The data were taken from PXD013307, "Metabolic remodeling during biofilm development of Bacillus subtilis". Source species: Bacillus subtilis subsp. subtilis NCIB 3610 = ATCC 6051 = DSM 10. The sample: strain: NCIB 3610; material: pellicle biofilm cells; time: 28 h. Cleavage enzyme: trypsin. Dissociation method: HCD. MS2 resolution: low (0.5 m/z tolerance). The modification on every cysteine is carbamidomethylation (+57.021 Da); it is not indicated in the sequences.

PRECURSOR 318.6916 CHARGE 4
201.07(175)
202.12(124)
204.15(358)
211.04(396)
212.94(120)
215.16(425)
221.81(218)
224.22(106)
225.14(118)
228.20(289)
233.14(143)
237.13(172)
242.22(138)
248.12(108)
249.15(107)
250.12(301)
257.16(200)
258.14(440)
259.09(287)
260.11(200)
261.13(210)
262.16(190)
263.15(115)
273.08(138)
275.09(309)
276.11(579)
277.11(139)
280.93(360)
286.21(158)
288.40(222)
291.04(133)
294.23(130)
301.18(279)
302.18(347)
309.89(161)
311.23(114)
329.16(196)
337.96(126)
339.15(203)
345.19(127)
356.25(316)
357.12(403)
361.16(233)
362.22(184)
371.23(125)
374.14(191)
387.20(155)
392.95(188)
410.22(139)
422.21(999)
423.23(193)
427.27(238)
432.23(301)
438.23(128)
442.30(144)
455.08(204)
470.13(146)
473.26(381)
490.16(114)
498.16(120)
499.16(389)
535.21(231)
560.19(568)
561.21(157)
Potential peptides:
1) AREIEISGIRK, 98%
Molecular formula: C54H98N18O17
Theoretical neutral mass: 1270.7357 Da
Explained intensity: 14%
Source protein: Probable N-acetyl-LL-diaminopimelate aminotransferase (dapX, P16524)
Position in protein: 9-19
Species: Bacillus subtilis
Measured neutral mass: 1270.737 Da
Stretches of unproven order: A1-I4, E5-I6, G8-K11
Annotation:
y5++: 280.93
b3 or b6++: 357.12
b4: 470.13
y4: 473.26
y5: 560.19
y5 iso1: 561.21